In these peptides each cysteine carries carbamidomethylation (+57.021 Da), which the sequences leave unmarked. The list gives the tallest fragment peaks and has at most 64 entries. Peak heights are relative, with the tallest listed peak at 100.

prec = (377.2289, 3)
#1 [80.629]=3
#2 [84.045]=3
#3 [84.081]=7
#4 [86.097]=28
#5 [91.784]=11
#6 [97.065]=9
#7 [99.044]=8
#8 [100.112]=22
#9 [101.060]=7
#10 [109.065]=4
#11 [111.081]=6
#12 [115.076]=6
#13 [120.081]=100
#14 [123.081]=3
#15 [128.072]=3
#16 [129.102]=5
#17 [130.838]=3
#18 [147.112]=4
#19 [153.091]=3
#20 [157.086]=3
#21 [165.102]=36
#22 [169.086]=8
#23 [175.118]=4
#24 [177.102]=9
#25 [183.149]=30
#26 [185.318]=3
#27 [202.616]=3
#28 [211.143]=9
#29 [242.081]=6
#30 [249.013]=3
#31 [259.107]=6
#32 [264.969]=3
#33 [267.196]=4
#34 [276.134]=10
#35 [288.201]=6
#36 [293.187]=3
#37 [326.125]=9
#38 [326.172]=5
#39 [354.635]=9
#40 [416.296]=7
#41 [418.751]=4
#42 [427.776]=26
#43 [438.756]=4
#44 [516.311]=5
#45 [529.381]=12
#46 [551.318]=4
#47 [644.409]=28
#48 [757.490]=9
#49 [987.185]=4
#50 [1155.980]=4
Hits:
* FQPIDLIRK (confidence 99%)
Mods: none
Theoretical neutral mass: 1128.6655 Da
Bonds covered: 6 of 8
From protein: Anoctamin-2 (Ano2, Q8CFW1)
Protein positions: 345-353
Organism: Mus musculus
Observed mass: 1128.665 Da
Interpreted peaks:
84.05  immonium Q-NH3
84.08  immonium K-NH3
86.10  immonium L/I
120.08  immonium F
129.10  y(1)-H2O
147.11  y(1)
183.15  int(PI-CO)
211.14  int(PI)
259.11  b(2)-NH3
276.13  b(2)
326.17  int(PID)
416.30  y(3)
427.78  y(7)²⁺
529.38  y(4)
644.41  y(5)
757.49  y(6)

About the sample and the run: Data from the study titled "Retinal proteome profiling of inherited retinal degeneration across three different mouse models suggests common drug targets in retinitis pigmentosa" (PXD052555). Species: Mus musculus. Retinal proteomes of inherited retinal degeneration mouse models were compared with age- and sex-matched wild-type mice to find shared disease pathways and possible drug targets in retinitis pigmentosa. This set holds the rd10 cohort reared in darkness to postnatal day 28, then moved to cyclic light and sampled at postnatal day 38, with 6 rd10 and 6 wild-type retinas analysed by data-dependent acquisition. Sample details: material: retina; genotype: wild type; health: healthy; time: postnatal day 38; setting: dark rearing to postnatal day 28, then cyclic light rearing for 9 days; sex: female. The peptides come from proteins digested with trypsin. Acquired on Q Exactive with HCD.